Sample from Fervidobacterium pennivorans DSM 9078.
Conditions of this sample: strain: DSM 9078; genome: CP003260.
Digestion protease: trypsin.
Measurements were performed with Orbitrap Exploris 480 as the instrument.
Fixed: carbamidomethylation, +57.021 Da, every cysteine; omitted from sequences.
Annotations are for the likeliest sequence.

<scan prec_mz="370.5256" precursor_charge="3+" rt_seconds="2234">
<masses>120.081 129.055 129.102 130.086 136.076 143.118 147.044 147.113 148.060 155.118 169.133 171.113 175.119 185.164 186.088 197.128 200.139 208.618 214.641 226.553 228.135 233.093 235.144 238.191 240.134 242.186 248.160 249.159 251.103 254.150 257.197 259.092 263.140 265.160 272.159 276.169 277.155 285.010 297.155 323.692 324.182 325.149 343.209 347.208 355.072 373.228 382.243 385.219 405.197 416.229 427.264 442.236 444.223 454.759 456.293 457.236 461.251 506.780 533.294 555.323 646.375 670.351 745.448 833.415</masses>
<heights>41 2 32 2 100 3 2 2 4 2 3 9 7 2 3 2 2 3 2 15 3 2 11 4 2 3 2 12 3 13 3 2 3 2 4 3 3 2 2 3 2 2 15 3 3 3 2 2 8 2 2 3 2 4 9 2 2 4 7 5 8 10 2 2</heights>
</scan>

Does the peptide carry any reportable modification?
The answer is no.

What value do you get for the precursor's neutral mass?
First m/z − 1.00728, then × 3: 1108.555 Da.

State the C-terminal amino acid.
That is lysine (K).

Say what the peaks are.
136.076 = imm. Y, 129.102 = y1-H2O+, 249.159 = a2+, 670.351 = y6+, 555.323 = y5+, 442.236 = y4+, 277.155 = b2+, 147.113 = y1+, 833.415 = y7+, 248.160 = y2+, 130.086 = y1-NH3+, 385.219 = y3+

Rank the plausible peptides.
- YLYDLGHTK, probability 0.99

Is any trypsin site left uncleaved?
Count: 0.

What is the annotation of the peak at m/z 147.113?
For m/z 147.113, the assignment is y1+: the last residue (K), charge 1+.